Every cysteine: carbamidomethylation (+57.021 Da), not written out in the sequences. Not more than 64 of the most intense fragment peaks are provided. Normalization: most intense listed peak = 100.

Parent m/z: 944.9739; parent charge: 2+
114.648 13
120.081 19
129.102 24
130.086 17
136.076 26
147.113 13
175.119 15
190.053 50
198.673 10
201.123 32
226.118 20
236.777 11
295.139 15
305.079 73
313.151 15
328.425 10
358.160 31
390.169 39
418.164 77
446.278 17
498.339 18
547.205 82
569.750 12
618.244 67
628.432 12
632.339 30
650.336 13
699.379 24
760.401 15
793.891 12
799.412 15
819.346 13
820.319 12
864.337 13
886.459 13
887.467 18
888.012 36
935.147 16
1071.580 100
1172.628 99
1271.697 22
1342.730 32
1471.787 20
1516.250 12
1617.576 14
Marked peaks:
- 1071.58: y9
- 1172.63: y10
- 547.21: b4
- 418.16: b3
- 305.08: b2
- 618.24: b5
- 190.05: b1
- 390.17: a3
- 1342.73: y12
- 201.12: int VT
- 358.16: int DIE
- 632.34: y5
- 129.10: y1-H2O
- 1271.70: y11
- 1471.79: y13
- 130.09: y1-NH3
- 446.28: y3
- 760.40: y6
- 147.11: y1
Top candidate: [Acetyl]-M[Oxidation]DIEAVTPTLQGEWIK
How sure: 99%
Runners-up: nothing close
Mods: acetylation on the N-terminus and oxidation on M1 | Elemental formula: C84H133N19O28S | Matched intensity: 67% | Cleavages seen: 11 of 15 | Observed mass: 1887.933 Da | Stretches of unproven order: P8-L10, G12-E13, W14-I15

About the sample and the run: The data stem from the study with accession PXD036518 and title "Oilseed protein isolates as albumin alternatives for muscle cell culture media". The protein sample was treated with trypsin for digestion. Spectra were acquired by HCD fragmentation; the instrument was Orbitrap Exploris 480.